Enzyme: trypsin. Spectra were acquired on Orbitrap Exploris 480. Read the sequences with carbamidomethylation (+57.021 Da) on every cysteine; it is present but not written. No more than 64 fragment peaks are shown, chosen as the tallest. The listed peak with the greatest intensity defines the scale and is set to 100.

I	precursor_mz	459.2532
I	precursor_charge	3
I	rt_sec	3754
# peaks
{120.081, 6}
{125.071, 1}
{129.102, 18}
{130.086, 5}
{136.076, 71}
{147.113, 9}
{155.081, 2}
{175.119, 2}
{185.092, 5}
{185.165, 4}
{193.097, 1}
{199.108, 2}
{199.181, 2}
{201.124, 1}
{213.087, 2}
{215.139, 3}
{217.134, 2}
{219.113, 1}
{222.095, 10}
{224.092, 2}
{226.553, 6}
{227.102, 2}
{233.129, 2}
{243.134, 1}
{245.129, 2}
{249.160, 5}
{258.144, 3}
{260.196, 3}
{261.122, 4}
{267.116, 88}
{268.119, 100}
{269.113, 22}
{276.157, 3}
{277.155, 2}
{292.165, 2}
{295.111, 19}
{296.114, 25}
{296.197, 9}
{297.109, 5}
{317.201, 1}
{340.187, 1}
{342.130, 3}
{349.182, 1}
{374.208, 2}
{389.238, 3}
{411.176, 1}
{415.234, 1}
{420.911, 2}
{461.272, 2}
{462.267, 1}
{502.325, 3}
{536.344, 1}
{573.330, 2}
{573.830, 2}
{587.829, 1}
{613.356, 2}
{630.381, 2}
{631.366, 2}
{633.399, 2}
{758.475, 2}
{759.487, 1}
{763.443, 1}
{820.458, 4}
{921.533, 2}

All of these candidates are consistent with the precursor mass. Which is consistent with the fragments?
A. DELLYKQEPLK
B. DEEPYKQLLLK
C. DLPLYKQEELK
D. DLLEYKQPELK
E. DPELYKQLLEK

E, DPELYKQLLEK. Matched b and y ions: 2 for A, 2 for B, 3 for C, 3 for D and 10 for E.

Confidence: 99%
Assignments: Y immonium at 136.076 | y1-H2O+ at 129.102 | y1+ at 147.113 | y1-NH3+ at 130.086 | a2+ at 185.092 | y4+ at 502.325 | y3+ at 389.238 | b3+ at 342.130 | y2-H2O+ at 258.144 | y2+ at 276.157 | y5+ at 630.381 | y7++ at 461.272 | y10+++ at 420.911 | y7+ at 921.533 | y6+ at 758.475 | y9-NH3++ at 573.830 | y5-NH3+ at 613.356 | y9-H2O++ at 573.330 | b2+ at 213.087 | PEL internal at 340.187